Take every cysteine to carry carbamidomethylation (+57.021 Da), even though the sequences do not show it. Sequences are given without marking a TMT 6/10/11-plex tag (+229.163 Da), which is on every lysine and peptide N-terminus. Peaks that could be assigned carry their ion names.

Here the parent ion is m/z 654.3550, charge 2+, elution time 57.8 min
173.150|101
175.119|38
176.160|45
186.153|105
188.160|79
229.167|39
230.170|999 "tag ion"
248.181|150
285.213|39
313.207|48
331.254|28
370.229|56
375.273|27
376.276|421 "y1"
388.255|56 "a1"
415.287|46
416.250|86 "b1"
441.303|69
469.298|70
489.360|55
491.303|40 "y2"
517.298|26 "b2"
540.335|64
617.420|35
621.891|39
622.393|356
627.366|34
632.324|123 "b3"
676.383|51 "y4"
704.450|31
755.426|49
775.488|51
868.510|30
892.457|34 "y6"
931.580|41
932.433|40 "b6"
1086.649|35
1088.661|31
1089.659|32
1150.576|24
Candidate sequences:
#1 WTDNADK: 0.99
Modified residues: only the fixed ones
Chemical formula: C52[13C]8H92N12[15N]2O18
Monoisotopic mass: 1306.6923 Da
Precursor error: +2.4 ppm
Bond coverage: 5 of 6
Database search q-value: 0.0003
Measured neutral mass: 1306.695 Da
Residues the ladder does not order: N4-A5
Probably co-isolated: M(ox)GVASQLK (2+), giving y2 = 489.360 | y3 = 617.420 | y4 = 704.450 | y5 = 775.488 | y7 = 931.580

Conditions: Source organism: Emiliania huxleyi. Enzymatic digestion was performed using trypsin. Tandem mass spectra were obtained on Q Exactive HF by means of HCD fragmentation.